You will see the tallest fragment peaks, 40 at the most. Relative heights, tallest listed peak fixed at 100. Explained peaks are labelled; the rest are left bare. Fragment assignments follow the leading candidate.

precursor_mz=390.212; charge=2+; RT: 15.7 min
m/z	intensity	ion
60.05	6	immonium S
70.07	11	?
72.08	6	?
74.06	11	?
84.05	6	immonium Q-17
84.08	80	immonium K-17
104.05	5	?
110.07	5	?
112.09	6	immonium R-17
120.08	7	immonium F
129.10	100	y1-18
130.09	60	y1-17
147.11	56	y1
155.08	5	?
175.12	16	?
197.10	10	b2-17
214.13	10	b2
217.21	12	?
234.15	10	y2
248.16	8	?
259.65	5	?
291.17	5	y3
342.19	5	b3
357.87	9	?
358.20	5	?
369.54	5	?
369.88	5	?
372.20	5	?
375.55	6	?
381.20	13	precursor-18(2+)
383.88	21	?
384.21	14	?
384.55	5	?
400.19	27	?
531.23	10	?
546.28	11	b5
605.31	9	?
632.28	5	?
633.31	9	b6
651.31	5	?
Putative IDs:
#1 GRQFGSK | firm
Calculated mass: 778.4086 Da
Intensity explained: 65%
Cleavages seen: 5 of 6
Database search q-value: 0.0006
Taxon: Mus musculus
Residues whose order the peaks leave open: G1-R2

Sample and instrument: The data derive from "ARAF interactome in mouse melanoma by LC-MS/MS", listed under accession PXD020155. The sample comes from Mus musculus. Sample conditions: strain: NRAS-mutated mouse melanoma cells; material: cultured melanoma cells; medium: HAM F-12 with 10% fetal bovine serum; extract: anti-ARAF immunoprecipitation, on-bead tryptic digest. Digestion was done with trypsin. Which instrument and fragmentation? Q Exactive HF-X and HCD.